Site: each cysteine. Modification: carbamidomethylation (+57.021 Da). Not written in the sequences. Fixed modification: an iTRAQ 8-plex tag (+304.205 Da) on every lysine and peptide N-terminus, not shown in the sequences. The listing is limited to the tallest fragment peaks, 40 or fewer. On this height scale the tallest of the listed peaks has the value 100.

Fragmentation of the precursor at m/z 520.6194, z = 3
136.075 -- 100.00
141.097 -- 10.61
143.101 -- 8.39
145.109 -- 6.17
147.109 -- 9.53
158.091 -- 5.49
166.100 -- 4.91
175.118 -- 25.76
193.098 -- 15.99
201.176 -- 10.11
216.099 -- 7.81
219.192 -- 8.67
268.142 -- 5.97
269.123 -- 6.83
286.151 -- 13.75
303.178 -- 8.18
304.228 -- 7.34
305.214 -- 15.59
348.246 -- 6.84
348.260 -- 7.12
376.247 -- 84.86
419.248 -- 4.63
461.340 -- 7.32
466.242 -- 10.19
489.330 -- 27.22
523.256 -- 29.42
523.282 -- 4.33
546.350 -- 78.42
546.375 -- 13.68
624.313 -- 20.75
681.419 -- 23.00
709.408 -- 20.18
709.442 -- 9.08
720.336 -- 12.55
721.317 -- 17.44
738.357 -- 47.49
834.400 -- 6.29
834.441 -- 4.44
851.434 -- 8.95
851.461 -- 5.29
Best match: AIGYLNTGYQR
How sure: very strong
PTMs: only the fixed ones
Calculated mass: 1558.8410 Da
Error: -3.0 ppm
Source protein: Alpha-2-macroglobulin (A2M, A0ABI7YCN6)
Location: 994-1004
Stretches of unproven order: none
Explained peaks:
175.12,y1
303.18,y2
466.24,y3
523.26,y4
624.31,y5
738.36,y6
851.43,y7
376.25,b1
489.33,b2
546.35,b3
709.41,b4
158.09,y1-NH3
286.15,y2-NH3
720.34,y6-H2O
721.32,y6-NH3
834.40,y7-NH3
348.26,a1
461.34,a2
681.42,a4
136.08,imm Y

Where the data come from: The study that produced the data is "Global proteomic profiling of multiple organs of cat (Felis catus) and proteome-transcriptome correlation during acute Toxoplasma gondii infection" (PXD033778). Species: Felis catus. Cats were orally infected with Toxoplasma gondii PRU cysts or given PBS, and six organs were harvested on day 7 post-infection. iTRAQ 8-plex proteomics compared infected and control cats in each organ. Experimental condition: time: 7 days post-infection. Enzyme: trypsin. The peptides were measured on TripleTOF 5600.